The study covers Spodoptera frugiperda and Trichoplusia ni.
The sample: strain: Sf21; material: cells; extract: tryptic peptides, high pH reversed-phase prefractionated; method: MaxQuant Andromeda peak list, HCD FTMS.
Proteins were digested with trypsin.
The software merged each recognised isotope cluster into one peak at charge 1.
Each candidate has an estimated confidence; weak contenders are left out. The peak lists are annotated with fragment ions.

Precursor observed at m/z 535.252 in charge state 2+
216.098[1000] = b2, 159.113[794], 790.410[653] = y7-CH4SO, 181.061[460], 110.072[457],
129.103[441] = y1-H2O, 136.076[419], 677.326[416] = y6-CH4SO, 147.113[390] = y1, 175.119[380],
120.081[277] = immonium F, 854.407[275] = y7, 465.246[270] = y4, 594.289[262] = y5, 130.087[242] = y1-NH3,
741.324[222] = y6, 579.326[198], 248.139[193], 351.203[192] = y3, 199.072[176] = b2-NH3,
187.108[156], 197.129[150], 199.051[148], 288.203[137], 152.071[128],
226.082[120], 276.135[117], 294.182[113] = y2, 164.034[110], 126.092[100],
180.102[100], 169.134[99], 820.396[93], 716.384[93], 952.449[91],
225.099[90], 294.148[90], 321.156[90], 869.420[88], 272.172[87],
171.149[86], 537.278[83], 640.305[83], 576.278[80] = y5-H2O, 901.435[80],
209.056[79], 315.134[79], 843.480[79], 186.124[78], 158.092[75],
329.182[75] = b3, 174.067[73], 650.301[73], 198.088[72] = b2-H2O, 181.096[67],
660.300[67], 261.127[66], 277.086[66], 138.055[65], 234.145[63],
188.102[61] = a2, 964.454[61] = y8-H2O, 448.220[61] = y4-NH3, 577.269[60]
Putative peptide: SQLM(+15.99)ENGFK
Reliability: 99%
Other candidates: none close
Elemental formula: C45H72N12O16S
Calculated monoisotopic mass: 1068.4910 Da
Share of listed intensity explained: 46%
Bond coverage: 7 of 8
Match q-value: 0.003
Stretches of unproven order: S1-Q2